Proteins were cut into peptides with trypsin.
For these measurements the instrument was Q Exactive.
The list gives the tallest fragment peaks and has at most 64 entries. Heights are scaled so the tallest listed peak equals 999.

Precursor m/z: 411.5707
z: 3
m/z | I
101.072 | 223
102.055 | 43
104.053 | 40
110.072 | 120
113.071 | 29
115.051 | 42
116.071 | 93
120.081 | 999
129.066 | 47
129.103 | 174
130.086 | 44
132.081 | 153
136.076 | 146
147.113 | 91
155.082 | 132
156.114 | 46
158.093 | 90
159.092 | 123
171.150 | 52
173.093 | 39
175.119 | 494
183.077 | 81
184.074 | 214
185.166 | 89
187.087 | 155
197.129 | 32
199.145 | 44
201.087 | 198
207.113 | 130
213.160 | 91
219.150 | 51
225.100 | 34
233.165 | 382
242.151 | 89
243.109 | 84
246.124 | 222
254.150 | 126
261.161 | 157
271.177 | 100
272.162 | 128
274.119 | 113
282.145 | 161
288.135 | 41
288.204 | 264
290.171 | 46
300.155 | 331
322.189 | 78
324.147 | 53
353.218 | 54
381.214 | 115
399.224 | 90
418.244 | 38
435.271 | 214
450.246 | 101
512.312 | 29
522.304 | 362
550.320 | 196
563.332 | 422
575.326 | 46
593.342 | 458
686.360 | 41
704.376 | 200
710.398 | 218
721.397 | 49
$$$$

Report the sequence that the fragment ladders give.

For precursor m/z 411.5707 and charge 3+: neutral mass 1231.690 Da.

y ions, from the C-terminus, starting at water plus a proton (19.018):
y1 175.119: +156.101 = R
y2 288.204: +113.085 = L/I
y3 435.271: +147.067 = F
y4 522.304: +87.033 = S
y5 593.342: +71.038 = A
y6 721.397: +128.055 = Q
Last y ion to MH+: 511.30 = residues left unassigned

b ions, from the N-terminus, starting at a proton (1.007):
b2 201.087: +200.080 = maybe A + E; order not shown
b3 300.155: +99.068 = V
b4 399.224: +99.069 = V
b5 512.312: +113.088 = L/I

What the steps support is [gap 200.080]VVLQASFLR; they leave the rest open. Any L could be I.

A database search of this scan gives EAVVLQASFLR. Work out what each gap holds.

200.080 = EA (calculated 200.080)
The peptide's calculated mass is 1231.692 Da.

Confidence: very strong
Peak labels:
imm F 120.08
y1 175.12
y5 593.34
internal FL-CO 233.17
y4 522.30
b3 300.16
y2 288.20
imm Q 101.07
y3 435.27
y6-NH3 704.38
b2 201.09
b3-H2O 282.15
internal FL 261.16
a3 272.16
b4-H2O 381.21
y2-NH3 271.18
internal VL 213.16
y1-NH3 158.09
b4 399.22
internal LQ 242.15
internal VL-CO 185.17
b2-H2O 183.08
internal VV-CO 171.15
y6 721.40
y5-H2O 575.33
internal VV 199.15
a1 102.06
a2 173.09
y3-NH3 418.24
b5 512.31